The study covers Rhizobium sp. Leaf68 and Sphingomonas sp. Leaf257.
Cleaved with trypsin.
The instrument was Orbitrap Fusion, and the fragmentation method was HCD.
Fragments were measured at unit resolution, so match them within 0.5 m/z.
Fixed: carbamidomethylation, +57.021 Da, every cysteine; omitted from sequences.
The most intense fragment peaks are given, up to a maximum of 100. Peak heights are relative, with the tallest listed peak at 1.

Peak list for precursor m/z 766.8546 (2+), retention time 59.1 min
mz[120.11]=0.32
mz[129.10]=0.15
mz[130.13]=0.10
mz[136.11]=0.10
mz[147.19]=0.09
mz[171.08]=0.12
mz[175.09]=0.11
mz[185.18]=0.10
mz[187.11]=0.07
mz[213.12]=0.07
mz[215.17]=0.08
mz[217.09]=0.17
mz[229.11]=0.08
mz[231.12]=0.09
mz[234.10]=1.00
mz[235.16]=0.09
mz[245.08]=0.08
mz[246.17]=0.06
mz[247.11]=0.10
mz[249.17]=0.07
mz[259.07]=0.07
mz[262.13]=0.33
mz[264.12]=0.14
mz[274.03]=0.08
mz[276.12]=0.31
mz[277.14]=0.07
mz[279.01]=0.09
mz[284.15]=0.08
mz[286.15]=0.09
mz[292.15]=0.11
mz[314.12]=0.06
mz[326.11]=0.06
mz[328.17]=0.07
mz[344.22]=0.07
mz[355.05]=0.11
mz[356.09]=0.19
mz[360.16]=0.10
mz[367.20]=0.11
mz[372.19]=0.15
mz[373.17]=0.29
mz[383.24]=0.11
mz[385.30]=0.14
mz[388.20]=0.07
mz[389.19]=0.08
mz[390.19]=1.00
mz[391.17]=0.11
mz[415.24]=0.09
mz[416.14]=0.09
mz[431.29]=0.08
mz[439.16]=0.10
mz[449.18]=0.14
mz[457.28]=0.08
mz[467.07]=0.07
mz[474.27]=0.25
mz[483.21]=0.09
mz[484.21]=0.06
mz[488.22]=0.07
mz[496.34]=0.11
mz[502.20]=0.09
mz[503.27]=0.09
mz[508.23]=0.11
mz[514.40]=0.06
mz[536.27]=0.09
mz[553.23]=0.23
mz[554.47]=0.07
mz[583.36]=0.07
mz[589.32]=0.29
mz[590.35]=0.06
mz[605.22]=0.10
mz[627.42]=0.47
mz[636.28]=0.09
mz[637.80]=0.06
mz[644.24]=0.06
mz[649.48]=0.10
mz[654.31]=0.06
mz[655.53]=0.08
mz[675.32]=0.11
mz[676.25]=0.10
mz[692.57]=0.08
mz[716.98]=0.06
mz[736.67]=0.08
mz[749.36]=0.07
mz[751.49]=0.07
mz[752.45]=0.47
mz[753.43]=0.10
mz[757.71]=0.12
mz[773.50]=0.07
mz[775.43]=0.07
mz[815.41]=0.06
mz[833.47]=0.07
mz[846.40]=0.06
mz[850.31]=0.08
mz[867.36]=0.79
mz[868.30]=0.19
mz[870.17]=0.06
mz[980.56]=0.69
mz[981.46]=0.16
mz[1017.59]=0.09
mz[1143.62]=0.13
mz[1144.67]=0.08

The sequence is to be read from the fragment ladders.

Precursor m/z = 766.8546, charge = 2+, neutral mass = 1531.695 Da.

Reading the y ions from the C-terminus, with water plus a proton (19.018) as the start:
y1 147.19: +128.17 = K/Q
y2 246.17: +98.98 = V
y? 360.16: +113.99 = maybe N, or G + G
y? 474.27: +114.11 = N
y? 589.32: +115.05 = D
y? 752.45: +163.13 = Y
y? 867.36: +114.91 = D
y? 980.56: +113.20 = L/I
y? 1143.62: +163.06 = Y
From the final y ion to the full peptide (MH+): 389.08 = unidentified residues

b series, read from the N-terminus, beginning at a proton (1.007):
b2 262.13: +261.12 = possibly C(+57.02) + T, or F + N, or M(+15.99) + N
b3 390.19: +128.06 = K/Q
b4 553.23: +163.04 = Y

Reading, N- to C-terminus: [261.12](K/Q)YLDYDN[113.99]V(K/Q) (unresolved stretches are given as masses). L stands for leucine or isoleucine, which have the same mass.

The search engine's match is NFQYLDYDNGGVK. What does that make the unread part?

- NF: calculated 261.111, observed 261.12
- GG: calculated 114.043, observed 113.99
Its calculated mass is 1531.694 Da, and the precursor gives 1531.695.

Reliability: 99%
Matched peaks: 120.11 is F immonium, 129.10 is y1-H2O, 136.11 is Y immonium, 147.19 is y1, 229.11 is y2-NH3, 234.10 is a2, 245.08 is b2-NH3, 246.17 is y2, 262.13 is b2, 286.15 is y3-NH3 or y6-H2O²⁺, 360.16 is y4, 372.19 is b3-H2O, 373.17 is b3-NH3, 390.19 is b3, 391.17 is b3 13C, 457.28 is y5-NH3, 474.27 is y5, 536.27 is b4-NH3, 553.23 is b4, 589.32 is y6, 590.35 is y6 13C, 627.42 is y11-H2O²⁺, 636.28 is y11²⁺, 752.45 is y7, 753.43 is y7 13C, 757.71 is precursor-H2O²⁺, 867.36 is y8, 868.30 is y8 13C, 980.56 is y9, 981.46 is y9 13C, 1143.62 is y10, 1144.67 is y10 13C